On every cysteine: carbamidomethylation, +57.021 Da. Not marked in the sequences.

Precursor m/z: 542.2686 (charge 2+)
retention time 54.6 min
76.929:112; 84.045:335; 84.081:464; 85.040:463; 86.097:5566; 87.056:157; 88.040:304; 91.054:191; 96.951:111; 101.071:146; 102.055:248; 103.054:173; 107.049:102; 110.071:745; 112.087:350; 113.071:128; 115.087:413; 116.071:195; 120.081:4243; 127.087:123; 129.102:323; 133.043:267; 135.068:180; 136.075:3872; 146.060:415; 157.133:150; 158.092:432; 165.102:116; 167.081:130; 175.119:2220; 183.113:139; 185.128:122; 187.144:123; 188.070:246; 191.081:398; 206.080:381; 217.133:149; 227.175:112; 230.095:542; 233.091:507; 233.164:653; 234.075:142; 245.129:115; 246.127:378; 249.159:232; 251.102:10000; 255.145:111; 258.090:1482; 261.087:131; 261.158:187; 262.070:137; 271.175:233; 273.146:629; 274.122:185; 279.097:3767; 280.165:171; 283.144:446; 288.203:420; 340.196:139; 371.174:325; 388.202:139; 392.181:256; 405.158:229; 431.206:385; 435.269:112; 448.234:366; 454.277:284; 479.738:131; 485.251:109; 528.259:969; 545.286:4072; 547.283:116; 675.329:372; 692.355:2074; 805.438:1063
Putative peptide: DYLFPCLR, probability 80% or DYIFPCLR, probability 15%
The I/L forms fit the peaks equally well.
Observed mass: 1082.523 Da
Ions assigned, assuming the first: y1 = 175.119; y2 = 288.203; y3 = 448.234; y4 = 545.286; y4^2 = 273.146; y5 = 692.355; y6 = 805.438; b2 = 279.097; b3 = 392.181; y1-17 = 158.092; y2-17 = 271.175; y3-17 = 431.206; y4-17 = 528.259; y5-17 = 675.329; b2-18 = 261.087; a1 = 88.040; a2 = 251.102; FP-28 internal = 217.133; PC-28 internal = 230.095; LF-28 internal = 233.164; FP internal = 245.129; CL-28 internal = 246.127; PC internal = 258.090; LF internal = 261.158; CL internal = 274.122; PCL internal = 371.174; FPC internal = 405.158; Imm-L/I = 86.097; Imm-R-17 = 112.087; Imm-F = 120.081; Imm-C(cam) = 133.043; Imm-Y = 136.075

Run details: Peptides were generated by digestion with trypsin. The spectra were recorded with HCD fragmentation.